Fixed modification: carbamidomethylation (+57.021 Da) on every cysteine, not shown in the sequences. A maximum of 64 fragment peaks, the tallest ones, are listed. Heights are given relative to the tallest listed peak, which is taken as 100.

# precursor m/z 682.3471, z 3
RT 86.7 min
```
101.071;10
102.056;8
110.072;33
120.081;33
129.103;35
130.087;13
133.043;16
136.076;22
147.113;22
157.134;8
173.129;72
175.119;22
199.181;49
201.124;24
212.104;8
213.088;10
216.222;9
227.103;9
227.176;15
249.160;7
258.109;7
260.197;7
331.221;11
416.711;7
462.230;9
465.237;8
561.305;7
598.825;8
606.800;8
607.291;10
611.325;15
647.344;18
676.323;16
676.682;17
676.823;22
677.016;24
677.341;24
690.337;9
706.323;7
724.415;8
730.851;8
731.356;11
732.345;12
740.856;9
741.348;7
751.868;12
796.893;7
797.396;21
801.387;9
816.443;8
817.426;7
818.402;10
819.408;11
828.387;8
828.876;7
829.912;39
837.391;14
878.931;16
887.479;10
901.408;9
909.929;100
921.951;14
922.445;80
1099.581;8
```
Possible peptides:
1. LICGVSRPDEVLECIER	probable, 90%
Modified residues: only the fixed ones | Backbone bonds with an ion: 6 of 16 | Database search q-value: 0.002 | Protein match: Queuine tRNA-ribosyltransferase accessory subunit 2 (Qtrt2, B8ZXI1) | Residues: 250-266 | Protein's organism: Mus musculus | Order not fixed by the main ion series: G4-V5, S6-V11, E13-E16
Peak annotations:
ion	m/z
imm. E	102.06
imm. C(cam)	133.04
y1	175.12
a2	199.18
b2	227.18
y5	706.32
y12²⁺	751.87
y6	819.41
y14²⁺	829.91
y15-NH3²⁺	901.41
y15²⁺	909.93

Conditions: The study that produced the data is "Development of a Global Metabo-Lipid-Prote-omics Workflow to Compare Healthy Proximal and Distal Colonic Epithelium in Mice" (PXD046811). Sample source (organism): Mus musculus. Sample details: genotype: wild type; health: healthy. Digestion was done with trypsin. Fragmentation by HCD; spectra measured on Q Exactive HF-X.